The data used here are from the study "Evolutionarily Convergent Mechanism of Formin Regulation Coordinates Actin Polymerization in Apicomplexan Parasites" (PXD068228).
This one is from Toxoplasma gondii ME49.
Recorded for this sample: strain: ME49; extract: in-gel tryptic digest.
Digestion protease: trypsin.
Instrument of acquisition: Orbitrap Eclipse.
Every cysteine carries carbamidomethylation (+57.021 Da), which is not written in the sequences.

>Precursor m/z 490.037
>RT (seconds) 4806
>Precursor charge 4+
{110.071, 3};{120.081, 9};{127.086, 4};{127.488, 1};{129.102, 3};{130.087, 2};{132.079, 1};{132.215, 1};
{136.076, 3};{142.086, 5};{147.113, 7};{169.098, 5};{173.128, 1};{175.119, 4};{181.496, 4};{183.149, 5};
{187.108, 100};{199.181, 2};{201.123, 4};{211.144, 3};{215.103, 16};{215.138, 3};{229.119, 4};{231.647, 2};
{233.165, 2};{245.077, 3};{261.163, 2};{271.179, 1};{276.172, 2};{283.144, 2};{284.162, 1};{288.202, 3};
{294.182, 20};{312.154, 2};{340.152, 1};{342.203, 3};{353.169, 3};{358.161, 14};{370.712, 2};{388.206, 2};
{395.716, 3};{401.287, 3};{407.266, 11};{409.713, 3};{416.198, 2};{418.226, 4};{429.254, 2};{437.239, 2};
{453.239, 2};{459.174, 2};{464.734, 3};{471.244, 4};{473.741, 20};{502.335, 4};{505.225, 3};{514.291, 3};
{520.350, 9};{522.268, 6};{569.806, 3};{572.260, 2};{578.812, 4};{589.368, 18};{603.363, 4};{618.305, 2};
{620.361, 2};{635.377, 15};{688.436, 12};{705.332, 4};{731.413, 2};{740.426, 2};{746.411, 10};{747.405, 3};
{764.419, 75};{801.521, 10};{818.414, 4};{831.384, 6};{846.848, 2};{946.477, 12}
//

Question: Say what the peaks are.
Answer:
- y1 +R, 175.119
- y2 +L, 288.202
- y3 +I, 401.287
- y4 +T, 502.335
- y5 +S, 589.368
- y6 +V, 688.436
- y7 +L, 801.521
- b3 +IHH, 388.206
- b6 +TTD, 705.332
- b6++, 353.169
- b7 +L, 818.414
- b7++, 409.713
- b8 +Q, 946.477
- b8++, 473.741
- b9++ +P, 522.268
- b10++ +L, 578.812
- y2-NH3, 271.179
- b4-H2O, 471.244
- b8-H2O++, 464.734
- b10-H2O++, 569.806
- Imm-H, 110.071

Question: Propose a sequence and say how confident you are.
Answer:
1. IHHTTDLQPLLVSTILR - high
Likely co-fragmented peptide: DVEDILFK, 2+, precursor 489.76. Ions: y1 147.113, b2 215.103, y2 294.182, y3 407.266, b4 459.174, y4 520.350, b5 572.260, y5 635.377, y6 764.419